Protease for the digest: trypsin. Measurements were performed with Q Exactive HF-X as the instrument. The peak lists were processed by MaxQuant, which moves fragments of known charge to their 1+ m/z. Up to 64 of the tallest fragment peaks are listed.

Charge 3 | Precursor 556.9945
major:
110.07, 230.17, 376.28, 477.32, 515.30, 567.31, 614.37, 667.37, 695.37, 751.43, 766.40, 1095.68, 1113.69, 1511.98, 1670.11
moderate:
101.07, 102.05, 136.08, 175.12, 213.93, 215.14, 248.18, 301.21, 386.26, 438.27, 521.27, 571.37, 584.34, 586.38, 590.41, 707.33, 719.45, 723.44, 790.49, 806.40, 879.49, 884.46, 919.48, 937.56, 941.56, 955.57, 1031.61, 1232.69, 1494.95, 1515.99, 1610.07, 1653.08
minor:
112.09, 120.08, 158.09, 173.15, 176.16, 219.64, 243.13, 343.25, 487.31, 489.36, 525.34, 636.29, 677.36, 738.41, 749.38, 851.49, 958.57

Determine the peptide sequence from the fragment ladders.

The neutral mass calculated from the precursor m/z 556.9945 and charge 3+ is 1667.962 Da.

The y series is read from the C-terminus and starts from water plus a proton (19.018):
y1 376.28: +357.26 = K(+229.16)
y2 477.32: +101.04 = T
y3 590.41: +113.09 = L/I
y4 719.45: +129.04 = E
y5 790.49: +71.04 = A
Gap from the last y ion to MH+: 878.48 = residues not identified by this step

The b series is read from the N-terminus and starts from a proton (1.007):
b1 301.21: +300.20 = A with the terminal +229.16
b2 438.27: +137.06 = H
b3 567.31: +129.04 = E
b4 695.37: +128.06 = Q
b5 766.40: +71.03 = A
b6 879.49: +113.09 = L/I

Spectrum assigned to [TMT6plex]-AHEQALAELTK[TMT6plex] (calc. 1667.961 Da). The steps do not tell L from I, so the letters chosen there are not shown by the ladders.

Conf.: high, 99%
Annotation:
m/z 695.37: b(4)
m/z 110.07: imm H
m/z 766.40: b(5)
m/z 230.17: cleaved tag
m/z 376.28: y(1)
m/z 477.32: y(2)
m/z 567.31: b(3)
m/z 667.37: a(4)
m/z 590.41: y(3)
m/z 790.49: y(5)
m/z 438.27: b(2)
m/z 719.45: y(4)
m/z 101.07: imm Q
m/z 102.05: imm E
m/z 879.49: b(6)
m/z 301.21: b(1)
m/z 851.49: a(6)
m/z 219.64: b(2)^2+
m/z 677.36: b(4)-H2O
m/z 738.41: a(5)
m/z 749.38: b(5)-NH3